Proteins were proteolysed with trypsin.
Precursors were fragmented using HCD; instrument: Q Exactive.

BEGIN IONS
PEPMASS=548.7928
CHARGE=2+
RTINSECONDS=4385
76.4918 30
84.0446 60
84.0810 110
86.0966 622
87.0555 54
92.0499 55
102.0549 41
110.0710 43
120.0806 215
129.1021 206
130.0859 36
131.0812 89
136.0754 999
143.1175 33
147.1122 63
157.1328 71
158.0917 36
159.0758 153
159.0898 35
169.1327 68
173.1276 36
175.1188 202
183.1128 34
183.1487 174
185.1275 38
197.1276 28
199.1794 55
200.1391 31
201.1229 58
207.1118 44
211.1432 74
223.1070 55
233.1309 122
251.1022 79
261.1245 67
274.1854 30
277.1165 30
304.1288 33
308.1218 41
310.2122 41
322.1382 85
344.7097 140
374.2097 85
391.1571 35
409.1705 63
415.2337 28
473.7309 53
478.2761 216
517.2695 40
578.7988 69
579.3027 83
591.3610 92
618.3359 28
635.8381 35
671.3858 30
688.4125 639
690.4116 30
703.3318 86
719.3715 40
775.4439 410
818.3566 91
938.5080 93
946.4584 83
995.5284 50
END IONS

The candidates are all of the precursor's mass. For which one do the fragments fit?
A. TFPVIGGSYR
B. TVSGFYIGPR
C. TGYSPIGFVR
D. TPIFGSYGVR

C (TGYSPIGFVR). Count the b and y ions that match: 2 for A, 3 for B, 12 for C and 3 for D.

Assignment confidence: very strong
Fragment matches: 86.0966 [imm(L/I)] | 120.0806 [imm(F)] | 131.0812 [a2] | 136.0754 [imm(Y)] | 158.0917 [y1-NH3] | 159.0758 [b2] | 175.1188 [y1] | 183.1487 [int PI-CO] | 211.1432 [int PI] | 223.1070 [int YS-CO] | 251.1022 [int YS] | 274.1854 [y2] | 304.1288 [b3-H2O] | 308.1218 [int GYS] | 322.1382 [b3] | 344.7097 [y6++] | 391.1571 [b4-H2O] | 409.1705 [b4] | 415.2337 [int PIGF] | 478.2761 [y4] | 591.3610 [y5] | 671.3858 [y6-NH3] | 688.4125 [y6] | 775.4439 [y7] | 938.5080 [y8] | 995.5284 [y9]